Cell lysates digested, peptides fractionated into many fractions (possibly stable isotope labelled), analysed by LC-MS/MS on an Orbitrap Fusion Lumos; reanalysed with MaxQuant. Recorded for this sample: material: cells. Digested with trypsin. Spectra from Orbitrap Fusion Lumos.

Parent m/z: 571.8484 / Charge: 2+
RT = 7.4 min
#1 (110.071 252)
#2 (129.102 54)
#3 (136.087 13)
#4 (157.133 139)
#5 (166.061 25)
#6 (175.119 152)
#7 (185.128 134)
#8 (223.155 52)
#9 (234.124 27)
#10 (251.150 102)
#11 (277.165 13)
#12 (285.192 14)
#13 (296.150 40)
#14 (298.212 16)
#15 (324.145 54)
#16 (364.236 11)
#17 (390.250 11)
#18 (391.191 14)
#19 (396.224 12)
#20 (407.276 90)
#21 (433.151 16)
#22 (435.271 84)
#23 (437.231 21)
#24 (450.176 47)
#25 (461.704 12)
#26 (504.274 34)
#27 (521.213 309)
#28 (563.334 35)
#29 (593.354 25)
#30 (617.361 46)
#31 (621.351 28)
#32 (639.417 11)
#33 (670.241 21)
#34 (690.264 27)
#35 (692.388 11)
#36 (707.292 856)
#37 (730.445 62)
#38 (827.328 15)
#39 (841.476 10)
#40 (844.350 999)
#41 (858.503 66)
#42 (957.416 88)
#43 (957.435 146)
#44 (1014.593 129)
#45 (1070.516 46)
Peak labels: 175.119 -> y1 | 285.192 -> b3 | 391.191 -> y3 | 396.224 -> b4-NH3 | 504.274 -> y4 | 563.334 -> parent-NH3^2 | 617.361 -> y5 | 639.417 -> b6 | 730.445 -> y6 | 841.476 -> y7-NH3 | 858.503 -> y7 | 1014.593 -> y9
Proposed peptide: KGVQLLLSER
ID confidence: 90%
Competing matches: n/a
Modified residues: none | Chemical formula: C50H91N15O15 | Theoretical neutral mass: 1141.6819 Da | Bonds covered: 7 of 9 | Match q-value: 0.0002 | Precursor neutral mass: 1141.682 Da